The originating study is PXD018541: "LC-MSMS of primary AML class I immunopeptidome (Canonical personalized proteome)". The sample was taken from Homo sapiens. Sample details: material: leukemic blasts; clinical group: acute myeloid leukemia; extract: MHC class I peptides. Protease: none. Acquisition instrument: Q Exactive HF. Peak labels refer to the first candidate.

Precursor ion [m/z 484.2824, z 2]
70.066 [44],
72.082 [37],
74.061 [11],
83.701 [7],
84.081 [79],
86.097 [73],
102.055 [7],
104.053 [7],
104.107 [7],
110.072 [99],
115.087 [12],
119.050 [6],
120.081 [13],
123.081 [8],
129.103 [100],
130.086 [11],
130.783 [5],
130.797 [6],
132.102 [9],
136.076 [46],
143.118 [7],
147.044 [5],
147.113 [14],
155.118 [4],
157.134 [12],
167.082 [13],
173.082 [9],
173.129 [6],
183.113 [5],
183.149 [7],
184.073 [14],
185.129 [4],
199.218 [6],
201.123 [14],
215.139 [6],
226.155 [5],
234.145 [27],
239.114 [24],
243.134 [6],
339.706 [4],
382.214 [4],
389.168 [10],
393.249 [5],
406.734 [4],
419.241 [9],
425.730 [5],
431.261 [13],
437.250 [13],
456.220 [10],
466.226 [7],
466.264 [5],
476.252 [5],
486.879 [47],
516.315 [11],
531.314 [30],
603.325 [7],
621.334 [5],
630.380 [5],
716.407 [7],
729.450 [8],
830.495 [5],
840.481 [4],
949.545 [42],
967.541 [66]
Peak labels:
70.066: immonium P
72.082: immonium V
74.061: immonium T
84.081: immonium K-17
86.097: immonium L/I
110.072: immonium H
129.103: y1-18
130.086: y1-17
147.113: y1
234.145: y2
239.114: b2
419.241: b4-18
437.250: b4
531.314: y5
603.325: b6-18
621.334: b6
630.380: y6
716.407: b7-18
729.450: y7
830.495: y8
Peptide candidates:
* HTVVPSISK [secure]
Modified residues: none | Molecular formula: C43H74N12O13 | Theoretical neutral mass: 966.5498 Da | Precursor error: +0.4 ppm | Share of listed intensity explained: 55% | Backbone bonds with an ion: 7 of 8 | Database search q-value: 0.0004 | Taxon: Homo sapiens | Neutral mass: 966.550 Da